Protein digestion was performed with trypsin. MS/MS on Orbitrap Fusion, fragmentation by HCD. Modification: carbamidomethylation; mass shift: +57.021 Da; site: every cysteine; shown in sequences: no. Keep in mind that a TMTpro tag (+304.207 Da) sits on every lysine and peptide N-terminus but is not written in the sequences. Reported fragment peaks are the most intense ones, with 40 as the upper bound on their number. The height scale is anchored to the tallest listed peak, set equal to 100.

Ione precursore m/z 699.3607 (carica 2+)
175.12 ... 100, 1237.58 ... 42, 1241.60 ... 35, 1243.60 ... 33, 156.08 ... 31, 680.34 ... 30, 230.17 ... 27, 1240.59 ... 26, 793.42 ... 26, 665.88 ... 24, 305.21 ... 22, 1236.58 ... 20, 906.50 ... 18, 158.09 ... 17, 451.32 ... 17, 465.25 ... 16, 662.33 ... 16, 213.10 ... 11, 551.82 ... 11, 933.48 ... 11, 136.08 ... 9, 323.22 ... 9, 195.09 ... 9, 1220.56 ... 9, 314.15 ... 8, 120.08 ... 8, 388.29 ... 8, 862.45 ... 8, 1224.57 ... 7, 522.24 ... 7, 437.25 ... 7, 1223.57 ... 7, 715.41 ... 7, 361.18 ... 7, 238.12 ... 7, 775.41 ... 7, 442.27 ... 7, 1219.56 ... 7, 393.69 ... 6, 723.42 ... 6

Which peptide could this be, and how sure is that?
- CAGSLLMADR [0.99]

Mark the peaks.
  158.09 y1-17
  175.12 y1
  305.21 whole tag
  361.18 y3
  437.25 a1
  465.25 b1
  662.33 b4-18
  680.34 b4
  775.41 b5-18
  793.42 b5
  862.45 y8
  906.50 b6
  933.48 y9

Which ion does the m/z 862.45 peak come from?
m/z 862.45 is assigned as y8, that is, the last 8 residues (GSLLMADR), charge 1+.

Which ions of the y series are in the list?
y1, y3, y8 and y9.